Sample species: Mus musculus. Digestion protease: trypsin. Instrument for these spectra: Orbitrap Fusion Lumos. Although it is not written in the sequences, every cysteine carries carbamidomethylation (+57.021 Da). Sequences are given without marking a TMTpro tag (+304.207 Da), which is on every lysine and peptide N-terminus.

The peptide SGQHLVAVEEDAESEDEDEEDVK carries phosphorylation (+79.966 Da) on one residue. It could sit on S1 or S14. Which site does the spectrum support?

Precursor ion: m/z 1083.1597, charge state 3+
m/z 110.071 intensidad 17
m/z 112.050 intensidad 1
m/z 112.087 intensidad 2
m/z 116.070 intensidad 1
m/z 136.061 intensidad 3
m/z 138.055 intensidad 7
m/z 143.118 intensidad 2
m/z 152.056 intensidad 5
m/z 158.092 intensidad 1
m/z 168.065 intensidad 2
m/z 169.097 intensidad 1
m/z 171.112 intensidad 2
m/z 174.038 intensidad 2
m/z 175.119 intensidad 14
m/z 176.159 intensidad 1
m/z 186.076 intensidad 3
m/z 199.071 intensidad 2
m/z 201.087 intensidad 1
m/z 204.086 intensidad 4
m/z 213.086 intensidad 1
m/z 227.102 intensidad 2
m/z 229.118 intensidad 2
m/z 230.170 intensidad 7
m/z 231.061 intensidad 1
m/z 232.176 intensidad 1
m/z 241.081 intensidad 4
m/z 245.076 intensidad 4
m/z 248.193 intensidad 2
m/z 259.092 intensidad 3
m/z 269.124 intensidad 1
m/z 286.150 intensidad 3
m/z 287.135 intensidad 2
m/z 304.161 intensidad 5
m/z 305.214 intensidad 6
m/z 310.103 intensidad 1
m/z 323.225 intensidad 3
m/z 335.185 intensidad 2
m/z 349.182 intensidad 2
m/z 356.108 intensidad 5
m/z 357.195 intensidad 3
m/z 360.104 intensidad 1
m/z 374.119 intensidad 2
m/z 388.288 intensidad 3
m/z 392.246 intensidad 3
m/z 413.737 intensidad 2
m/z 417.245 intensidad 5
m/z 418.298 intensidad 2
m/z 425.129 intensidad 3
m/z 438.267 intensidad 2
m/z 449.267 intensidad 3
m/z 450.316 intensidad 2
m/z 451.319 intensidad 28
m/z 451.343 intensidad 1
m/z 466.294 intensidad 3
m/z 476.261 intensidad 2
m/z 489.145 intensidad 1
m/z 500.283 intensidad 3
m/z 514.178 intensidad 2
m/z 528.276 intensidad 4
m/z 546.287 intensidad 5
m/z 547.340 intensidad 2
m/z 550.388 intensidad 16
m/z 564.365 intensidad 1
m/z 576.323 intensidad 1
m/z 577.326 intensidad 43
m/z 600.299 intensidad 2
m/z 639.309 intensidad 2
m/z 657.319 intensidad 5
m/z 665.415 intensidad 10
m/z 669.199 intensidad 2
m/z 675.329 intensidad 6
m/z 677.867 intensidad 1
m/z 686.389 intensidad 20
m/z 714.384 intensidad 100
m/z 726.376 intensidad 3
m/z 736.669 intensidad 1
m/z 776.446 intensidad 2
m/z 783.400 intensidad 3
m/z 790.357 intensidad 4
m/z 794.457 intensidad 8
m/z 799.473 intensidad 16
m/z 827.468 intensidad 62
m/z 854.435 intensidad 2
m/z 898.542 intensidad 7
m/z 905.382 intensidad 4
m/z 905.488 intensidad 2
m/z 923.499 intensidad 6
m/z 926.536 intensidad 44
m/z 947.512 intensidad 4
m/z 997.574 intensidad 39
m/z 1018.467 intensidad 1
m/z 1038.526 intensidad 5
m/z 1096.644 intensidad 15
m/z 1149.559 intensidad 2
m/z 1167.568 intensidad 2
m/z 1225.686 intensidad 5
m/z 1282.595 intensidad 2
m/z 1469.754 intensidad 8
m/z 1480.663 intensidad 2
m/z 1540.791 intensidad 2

SGQHLVAVEEDAES(ph)EDEDEEDVK, with S14 as the site. Localization to S14 is in line with b4 at 714.384, b5 at 827.468 and b6 at 926.536; localization to S1 is not.

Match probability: 0.99
Assigned peaks: 451.319: y1; 550.388: y2; 665.415: y3; 794.457: y4; 923.499: y5; 1038.526: y6; 1167.568: y7; 1282.595: y8; 392.246: b1; 449.267: b2; 577.326: b3; 714.384: b4; 827.468: b5; 926.536: b6; 997.574: b7; 1096.644: b8; 1225.686: b9; 677.867: b10 2+; 1469.754: b11; 1540.791: b12; 776.446: y4-H2O; 905.488: y5-H2O; 1149.559: y7-H2O; 1480.663: y10-H3PO4; 349.182: b4-NH3 2+; 726.376: b11-H2O 2+; 686.389: a4; 799.473: a5; 898.542: a6; 143.118: internal VA-CO; 171.112: internal VA; 201.087: internal AE; 229.118: internal VE; 241.081: internal EE-H2O; 245.076: internal ED; 259.092: internal EE; 356.108: internal EED-H2O; 360.104: internal DED; 374.119: internal EED; 489.145: internal EDED; 110.071: imm(H); 305.214: cleaved tag